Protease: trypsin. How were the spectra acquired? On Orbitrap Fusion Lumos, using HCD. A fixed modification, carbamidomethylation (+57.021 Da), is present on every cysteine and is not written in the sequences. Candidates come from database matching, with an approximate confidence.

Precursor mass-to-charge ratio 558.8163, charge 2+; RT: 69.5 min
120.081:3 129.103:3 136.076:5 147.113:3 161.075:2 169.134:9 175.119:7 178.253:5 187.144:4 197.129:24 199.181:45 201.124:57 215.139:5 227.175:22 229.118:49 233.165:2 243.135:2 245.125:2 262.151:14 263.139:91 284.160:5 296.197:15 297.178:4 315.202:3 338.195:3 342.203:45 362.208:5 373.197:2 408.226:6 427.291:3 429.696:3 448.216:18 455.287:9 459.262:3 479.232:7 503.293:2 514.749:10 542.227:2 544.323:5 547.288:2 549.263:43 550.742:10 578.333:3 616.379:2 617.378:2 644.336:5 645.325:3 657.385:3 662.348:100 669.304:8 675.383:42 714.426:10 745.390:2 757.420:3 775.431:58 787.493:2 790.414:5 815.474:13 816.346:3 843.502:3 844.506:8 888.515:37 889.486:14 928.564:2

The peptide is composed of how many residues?
It has 10 residues.

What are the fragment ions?
175.119 = y1 | 262.151 = y2 | 448.216 = y4 | 549.263 = y5 | 662.348 = y6 | 775.431 = y7 | 888.515 = y8 | 229.118 = b2 | 342.203 = b3 | 455.287 = b4 | 245.125 = y2-NH3 | 644.336 = y6-H2O | 645.325 = y6-NH3 | 757.420 = y7-H2O | 201.124 = a2 | 427.291 = a4 | 187.144 = int(LT-CO) | 197.129 = int(LT-H2O) | 215.139 = int(LT)

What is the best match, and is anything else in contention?
DILILTGESR [firm]
Apparently also in the isolation window: IIVDPGIGFGK, charge 2, m/z 558.33; its peaks: 147.113 = y1 | 227.175 = b2 | 408.226 = y4 | 578.333 = y6 | 675.383 = y7 | 790.414 = y8